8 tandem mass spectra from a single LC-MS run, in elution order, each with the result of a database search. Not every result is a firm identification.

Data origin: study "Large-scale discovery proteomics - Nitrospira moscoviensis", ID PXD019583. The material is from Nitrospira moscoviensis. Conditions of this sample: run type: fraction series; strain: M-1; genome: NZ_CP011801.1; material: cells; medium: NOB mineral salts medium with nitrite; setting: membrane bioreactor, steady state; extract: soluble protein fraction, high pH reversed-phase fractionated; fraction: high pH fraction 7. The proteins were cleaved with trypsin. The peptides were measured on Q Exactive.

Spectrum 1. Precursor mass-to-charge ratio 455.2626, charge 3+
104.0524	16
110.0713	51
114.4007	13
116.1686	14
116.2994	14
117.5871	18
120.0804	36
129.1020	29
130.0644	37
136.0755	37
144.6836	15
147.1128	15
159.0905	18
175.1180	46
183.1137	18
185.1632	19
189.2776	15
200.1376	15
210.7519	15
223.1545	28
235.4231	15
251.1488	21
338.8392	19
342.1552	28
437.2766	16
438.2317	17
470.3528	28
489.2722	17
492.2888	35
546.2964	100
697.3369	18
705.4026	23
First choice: HIALGVNIGNLSR
Assignment confidence: confident
Modifications: none; Bond coverage: 6 of 12; Stretches of unproven order: H1-I2, A3-G5, V6-N7, N10-S12
Matched peaks:
104.0524	16	n/a
110.0713	51	imm. H
114.4007	13	n/a
116.1686	14	n/a
116.2994	14	n/a
117.5871	18	n/a
120.0804	36	n/a
129.1020	29	n/a
130.0644	37	n/a
136.0755	37	n/a
144.6836	15	n/a
147.1128	15	n/a
159.0905	18	n/a
175.1180	46	y1
183.1137	18	n/a
185.1632	19	n/a
189.2776	15	n/a
200.1376	15	n/a
210.7519	15	n/a
223.1545	28	a2
235.4231	15	n/a
251.1488	21	b2
338.8392	19	n/a
342.1552	28	n/a
437.2766	16	n/a
438.2317	17	n/a
470.3528	28	n/a
489.2722	17	y4
492.2888	35	b5
546.2964	100	y5
697.3369	18	n/a
705.4026	23	b7

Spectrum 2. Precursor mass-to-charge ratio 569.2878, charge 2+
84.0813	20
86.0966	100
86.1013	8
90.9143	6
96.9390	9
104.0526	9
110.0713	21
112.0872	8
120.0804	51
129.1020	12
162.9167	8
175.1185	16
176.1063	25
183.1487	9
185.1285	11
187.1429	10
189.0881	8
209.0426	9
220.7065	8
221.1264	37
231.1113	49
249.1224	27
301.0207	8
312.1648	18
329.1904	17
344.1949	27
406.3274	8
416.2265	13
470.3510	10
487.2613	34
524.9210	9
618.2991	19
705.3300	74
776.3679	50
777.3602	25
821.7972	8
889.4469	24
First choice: FTLASMASPGR
Assignment confidence: confident
Modifications: none; Bond coverage: 8 of 10; Stretches of unproven order: F1-T2, P9-G10
Matched peaks:
84.0813	20	n/a
86.0966	100	imm. L/I
86.1013	8	n/a
90.9143	6	n/a
96.9390	9	n/a
104.0526	9	imm. M
110.0713	21	n/a
112.0872	8	imm. R-NH3
120.0804	51	imm. F
129.1020	12	n/a
162.9167	8	n/a
175.1185	16	y1
176.1063	25	n/a
183.1487	9	n/a
185.1285	11	internal LA
187.1429	10	n/a
189.0881	8	n/a
209.0426	9	n/a
220.7065	8	n/a
221.1264	37	a2
231.1113	49	b2-H2O
249.1224	27	b2
301.0207	8	n/a
312.1648	18	y3-NH3
329.1904	17	y3
344.1949	27	b3-H2O
406.3274	8	n/a
416.2265	13	y4
470.3510	10	n/a
487.2613	34	y5
524.9210	9	n/a
618.2991	19	y6
705.3300	74	y7
776.3679	50	y8
777.3602	25	n/a
821.7972	8	n/a
889.4469	24	y9

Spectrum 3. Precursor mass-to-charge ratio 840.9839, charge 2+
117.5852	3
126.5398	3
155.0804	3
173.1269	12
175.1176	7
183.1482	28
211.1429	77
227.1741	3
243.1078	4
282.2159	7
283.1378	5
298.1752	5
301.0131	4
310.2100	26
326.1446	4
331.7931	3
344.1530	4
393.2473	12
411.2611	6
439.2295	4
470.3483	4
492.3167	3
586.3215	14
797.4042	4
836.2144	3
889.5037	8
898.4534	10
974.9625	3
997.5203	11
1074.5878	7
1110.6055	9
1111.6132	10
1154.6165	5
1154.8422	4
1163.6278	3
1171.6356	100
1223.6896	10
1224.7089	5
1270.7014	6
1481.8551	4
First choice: TVPLVPGQSTTALLQR
Assignment confidence: fairly confident
Modifications: none; Bond coverage: 6 of 15; Stretches of unproven order: T1-P3, G7-Q8, S9-Q15
Matched peaks:
117.5852	3	n/a
126.5398	3	n/a
155.0804	3	internal PG
173.1269	12	a2
175.1176	7	y1
183.1482	28	internal PL-CO
211.1429	77	internal PL
227.1741	3	internal LL
243.1078	4	n/a
282.2159	7	n/a
283.1378	5	internal PGQ
298.1752	5	b3
301.0131	4	n/a
310.2100	26	internal VPL
326.1446	4	n/a
331.7931	3	n/a
344.1530	4	n/a
393.2473	12	b4-H2O
411.2611	6	b4
439.2295	4	n/a
470.3483	4	n/a
492.3167	3	b5-H2O
586.3215	14	y11²⁺
797.4042	4	n/a
836.2144	3	n/a
889.5037	8	y8
898.4534	10	n/a
974.9625	3	n/a
997.5203	11	n/a
1074.5878	7	y10
1110.6055	9	n/a
1111.6132	10	n/a
1154.6165	5	y11-NH3
1154.8422	4	n/a
1163.6278	3	n/a
1171.6356	100	y11
1223.6896	10	n/a
1224.7089	5	n/a
1270.7014	6	y12
1481.8551	4	n/a

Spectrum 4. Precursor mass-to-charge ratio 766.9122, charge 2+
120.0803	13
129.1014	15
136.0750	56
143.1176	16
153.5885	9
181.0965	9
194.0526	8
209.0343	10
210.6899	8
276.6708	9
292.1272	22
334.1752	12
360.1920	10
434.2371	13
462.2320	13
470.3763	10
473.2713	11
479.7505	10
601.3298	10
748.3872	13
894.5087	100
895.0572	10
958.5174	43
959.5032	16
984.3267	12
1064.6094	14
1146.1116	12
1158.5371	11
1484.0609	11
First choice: GIYAGLPLM[+15.9949]VQAGAR
Assignment confidence: fairly confident
Modifications: oxidation on M9; Bond coverage: 5 of 14; Stretches of unproven order: G1-Y3, A4-G5, P7-L8, V10-R15
Matched peaks:
120.0803	13	n/a
129.1014	15	n/a
136.0750	56	imm. Y
143.1176	16	a2
153.5885	9	n/a
181.0965	9	n/a
194.0526	8	n/a
209.0343	10	n/a
210.6899	8	n/a
276.6708	9	n/a
292.1272	22	internal YAG
334.1752	12	b3
360.1920	10	internal LM[+15.9949]V
434.2371	13	a5
462.2320	13	b5
470.3763	10	n/a
473.2713	11	n/a
479.7505	10	n/a
601.3298	10	y6
748.3872	13	y7
894.5087	100	y9-CH4SO
895.0572	10	n/a
958.5174	43	y9
959.5032	16	n/a
984.3267	12	n/a
1064.6094	14	n/a
1146.1116	12	n/a
1158.5371	11	n/a
1484.0609	11	n/a

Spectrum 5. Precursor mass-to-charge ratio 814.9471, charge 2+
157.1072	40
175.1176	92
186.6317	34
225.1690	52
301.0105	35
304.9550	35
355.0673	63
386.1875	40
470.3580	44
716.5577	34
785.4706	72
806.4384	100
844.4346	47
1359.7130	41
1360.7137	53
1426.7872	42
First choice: RLPASGFDVVALPMR
Assignment confidence: tentative
Matched peaks:
157.1072	40	y1-H2O
175.1176	92	y1
186.6317	34	n/a
225.1690	52	n/a
301.0105	35	n/a
304.9550	35	n/a
355.0673	63	n/a
386.1875	40	y3-NH3
470.3580	44	n/a
716.5577	34	n/a
785.4706	72	y7
806.4384	100	p-NH3²⁺
844.4346	47	b8
1359.7130	41	y13
1360.7137	53	y13 iso1
1426.7872	42	n/a

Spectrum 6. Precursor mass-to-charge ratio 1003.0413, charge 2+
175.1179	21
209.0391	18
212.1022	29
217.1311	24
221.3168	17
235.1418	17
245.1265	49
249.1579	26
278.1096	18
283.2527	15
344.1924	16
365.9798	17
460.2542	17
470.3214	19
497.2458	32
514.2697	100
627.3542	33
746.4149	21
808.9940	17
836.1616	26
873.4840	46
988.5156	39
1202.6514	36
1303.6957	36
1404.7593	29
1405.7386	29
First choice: IYGGPLTTTIDFVLPNQR
Assignment confidence: fairly confident
Modifications: none; Bond coverage: 7 of 17; Stretches of unproven order: I1-T7, T9-I10, F12-V13, P15-Q17
Matched peaks:
175.1179	21	y1
209.0391	18	n/a
212.1022	29	internal PN
217.1311	24	n/a
221.3168	17	n/a
235.1418	17	n/a
245.1265	49	n/a
249.1579	26	a2
278.1096	18	internal YGG
283.2527	15	n/a
344.1924	16	n/a
365.9798	17	n/a
460.2542	17	n/a
470.3214	19	n/a
497.2458	32	y4-NH3
514.2697	100	y4
627.3542	33	y5
746.4149	21	n/a
808.9940	17	n/a
836.1616	26	n/a
873.4840	46	y7
988.5156	39	y8
1202.6514	36	y10
1303.6957	36	y11
1404.7593	29	n/a
1405.7386	29	n/a

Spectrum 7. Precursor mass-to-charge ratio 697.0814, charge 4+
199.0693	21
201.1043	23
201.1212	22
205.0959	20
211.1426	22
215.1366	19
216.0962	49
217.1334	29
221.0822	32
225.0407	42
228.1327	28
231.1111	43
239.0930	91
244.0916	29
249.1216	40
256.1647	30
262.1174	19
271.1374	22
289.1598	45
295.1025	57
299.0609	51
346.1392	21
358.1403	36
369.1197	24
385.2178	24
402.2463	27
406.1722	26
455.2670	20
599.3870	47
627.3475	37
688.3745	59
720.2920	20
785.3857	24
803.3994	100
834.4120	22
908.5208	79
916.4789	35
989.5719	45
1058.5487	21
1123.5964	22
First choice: EFFSSSQLSQFMDQTNPLAEITHK
Assignment confidence: tentative
Matched peaks:
199.0693	21	n/a
201.1043	23	n/a
201.1212	22	n/a
205.0959	20	n/a
211.1426	22	n/a
215.1366	19	n/a
216.0962	49	n/a
217.1334	29	n/a
221.0822	32	n/a
225.0407	42	n/a
228.1327	28	n/a
231.1111	43	n/a
239.0930	91	n/a
244.0916	29	n/a
249.1216	40	a2
256.1647	30	n/a
262.1174	19	n/a
271.1374	22	n/a
289.1598	45	n/a
295.1025	57	n/a
299.0609	51	n/a
346.1392	21	n/a
358.1403	36	n/a
369.1197	24	n/a
385.2178	24	y3
402.2463	27	n/a
406.1722	26	b3-H2O
455.2670	20	n/a
599.3870	47	n/a
627.3475	37	y5
688.3745	59	n/a
720.2920	20	n/a
785.3857	24	n/a
803.3994	100	n/a
834.4120	22	n/a
908.5208	79	y8
916.4789	35	n/a
989.5719	45	n/a
1058.5487	21	n/a
1123.5964	22	y10
Probable co-eluting peptide: GFGFVEMSSDSEAQAAIAALNGTQLGGR [z=4] - 205.10 b2; 262.12 b3; 289.16 y3; 402.25 y4; 688.37 y7

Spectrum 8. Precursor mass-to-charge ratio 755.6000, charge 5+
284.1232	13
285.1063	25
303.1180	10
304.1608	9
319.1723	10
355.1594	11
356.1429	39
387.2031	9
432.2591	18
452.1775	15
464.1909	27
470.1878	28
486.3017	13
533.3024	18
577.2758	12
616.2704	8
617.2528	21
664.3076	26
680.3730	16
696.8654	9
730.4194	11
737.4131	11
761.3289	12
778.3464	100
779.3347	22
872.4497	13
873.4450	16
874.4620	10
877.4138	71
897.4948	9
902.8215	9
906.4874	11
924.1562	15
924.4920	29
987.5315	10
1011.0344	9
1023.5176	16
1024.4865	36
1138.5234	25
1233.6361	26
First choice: LLDAVDTYIPTPQRPIDKPFLM[+15.9949]PIEDVFTISGR
Assignment confidence: fairly confident
Modifications: oxidation on M22; Bond coverage: 8 of 32; Stretches of unproven order: L1-I9, P10-I16, D17-M22, P23-I24, E25-V27, S31-R33
Matched peaks:
284.1232	13	n/a
285.1063	25	n/a
303.1180	10	n/a
304.1608	9	n/a
319.1723	10	y3
355.1594	11	n/a
356.1429	39	n/a
387.2031	9	n/a
432.2591	18	y4
452.1775	15	n/a
464.1909	27	n/a
470.1878	28	n/a
486.3017	13	n/a
533.3024	18	y5
577.2758	12	n/a
616.2704	8	n/a
617.2528	21	n/a
664.3076	26	n/a
680.3730	16	y6
696.8654	9	n/a
730.4194	11	n/a
737.4131	11	n/a
761.3289	12	n/a
778.3464	100	n/a
779.3347	22	n/a
872.4497	13	n/a
873.4450	16	b8-H2O
874.4620	10	n/a
877.4138	71	n/a
897.4948	9	b16²⁺
902.8215	9	n/a
906.4874	11	n/a
924.1562	15	y24³⁺
924.4920	29	y16-H2O²⁺
987.5315	10	n/a
1011.0344	9	n/a
1023.5176	16	y9
1024.4865	36	n/a
1138.5234	25	n/a
1233.6361	26	y11